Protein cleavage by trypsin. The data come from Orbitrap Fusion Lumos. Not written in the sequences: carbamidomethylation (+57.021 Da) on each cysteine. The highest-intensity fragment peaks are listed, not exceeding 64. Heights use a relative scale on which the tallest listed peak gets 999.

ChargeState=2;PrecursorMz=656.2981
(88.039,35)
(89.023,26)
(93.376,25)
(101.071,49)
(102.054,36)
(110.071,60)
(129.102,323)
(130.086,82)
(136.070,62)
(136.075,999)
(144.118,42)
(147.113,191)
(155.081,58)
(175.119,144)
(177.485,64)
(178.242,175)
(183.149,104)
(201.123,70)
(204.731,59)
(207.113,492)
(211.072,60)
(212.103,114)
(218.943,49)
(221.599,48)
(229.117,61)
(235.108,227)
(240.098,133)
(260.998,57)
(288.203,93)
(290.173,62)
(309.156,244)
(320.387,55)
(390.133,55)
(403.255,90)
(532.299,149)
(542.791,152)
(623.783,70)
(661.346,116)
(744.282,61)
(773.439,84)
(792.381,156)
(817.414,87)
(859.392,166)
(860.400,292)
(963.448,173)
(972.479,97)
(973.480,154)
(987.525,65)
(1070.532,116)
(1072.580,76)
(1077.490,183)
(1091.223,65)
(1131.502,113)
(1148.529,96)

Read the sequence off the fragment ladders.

At charge 2+, a precursor m/z of 656.2981 gives a neutral mass of 1310.582 Da.

In the y series, reading runs from the C-terminus and begins at water plus a proton (19.018):
y1 147.113: +128.095 = K
y2 290.173: +143.060 = E(+14.02)
y3 403.255: +113.082 = L/I
y4 532.299: +129.044 = E
y5 661.346: +129.047 = E
y6 792.381: +131.035 = M
y8 963.448: +171.067 = possibly G + N
y9 1077.490: +114.042 = N
y10 1148.529: +71.039 = A
Last y ion to MH+: 163.06 = Y

The steps fix YAN[gap 171.067]MEELE[Methyl]K, where a mass stands for residues that they leave open. L stands for leucine or isoleucine, which have the same mass.

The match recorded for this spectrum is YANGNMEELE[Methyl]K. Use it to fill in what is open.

GN weighs 171.064, for the gap of 171.067.
Whole peptide: calculated 1310.581 Da, measured 1310.582.

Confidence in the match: probable, 90%
Fragment assignments: imm. Y 136.075, a2 207.113, y1-H2O 129.102, b2 235.108, y1 147.113, y9 1077.490, y8 963.448, y6 792.381, y4 532.299, y5 661.346, y10-NH3 1131.502, y10 1148.529, y3 403.255, y1-NH3 130.086, y2 290.173, MEE internal 390.133, imm. E 102.054